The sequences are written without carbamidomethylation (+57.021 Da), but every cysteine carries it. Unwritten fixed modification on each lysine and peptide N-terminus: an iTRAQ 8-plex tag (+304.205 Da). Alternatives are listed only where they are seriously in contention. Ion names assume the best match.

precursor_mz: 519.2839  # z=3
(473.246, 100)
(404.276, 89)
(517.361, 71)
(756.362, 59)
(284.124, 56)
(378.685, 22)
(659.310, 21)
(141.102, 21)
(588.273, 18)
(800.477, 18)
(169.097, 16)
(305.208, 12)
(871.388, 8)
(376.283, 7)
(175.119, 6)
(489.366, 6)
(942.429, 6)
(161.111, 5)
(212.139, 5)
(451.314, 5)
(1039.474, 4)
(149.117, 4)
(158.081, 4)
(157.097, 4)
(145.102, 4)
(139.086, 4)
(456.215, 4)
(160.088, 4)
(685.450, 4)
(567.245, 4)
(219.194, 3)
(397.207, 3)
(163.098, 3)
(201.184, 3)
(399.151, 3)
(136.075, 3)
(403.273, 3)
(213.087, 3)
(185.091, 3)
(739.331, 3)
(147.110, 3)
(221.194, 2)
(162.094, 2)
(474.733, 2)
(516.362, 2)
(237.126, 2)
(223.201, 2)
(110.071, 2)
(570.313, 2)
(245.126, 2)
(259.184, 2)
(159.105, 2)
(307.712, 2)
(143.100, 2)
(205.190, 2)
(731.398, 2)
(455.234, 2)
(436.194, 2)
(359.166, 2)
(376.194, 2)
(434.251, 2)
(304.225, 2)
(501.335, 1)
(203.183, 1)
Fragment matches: 141.102 = int PA-28 | 169.097 = int PA | 175.119 = y1 | 185.091 = int DP-28 | 213.087 = int DP | 237.126 = y4(2+) | 245.126 = y2-17 | 284.124 = int PAD | 359.166 = y3-17 | 376.194 = y3 | 376.283 = a1 | 378.685 = y7(2+) | 397.207 = int IPAD | 399.151 = int DPAD | 404.276 = b1 | 436.194 = y8(2+) | 455.234 = y4-18 | 456.215 = y4-17 | 473.246 = y4 | 489.366 = a2 | 517.361 = b2 | 588.273 = y5 | 659.310 = y6 | 685.450 = b4 | 739.331 = y7-17 | 756.362 = y7 | 800.477 = b5 | 871.388 = y8 | 942.429 = y9 | 1039.474 = y10
Candidate peptides:
1. VIPADPADPNSR 0.99
Modifications: only the fixed ones | Chemical formula: C60[13C]7H110N19[15N]O22 | Intensity explained: 84% | Backbone bonds with an ion: 10 of 11 | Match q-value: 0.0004 | Protein: Acetyl-coa carboxylase (ACC1, B7G7S4) | Position in protein: 1787-1798 | Species: Phaeodactylum tricornutum | Observed mass: 1554.830 Da | Stretches of unproven order: N10-S11

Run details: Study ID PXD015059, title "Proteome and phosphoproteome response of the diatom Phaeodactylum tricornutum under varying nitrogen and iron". Biological source: Phaeodactylum tricornutum. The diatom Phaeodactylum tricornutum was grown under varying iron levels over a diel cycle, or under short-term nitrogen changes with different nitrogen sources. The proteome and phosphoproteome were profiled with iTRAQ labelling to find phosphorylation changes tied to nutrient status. Recorded for this sample: material: cells. Peptides were produced with trypsin as the protease. Instrument for these spectra: LTQ Orbitrap Velos.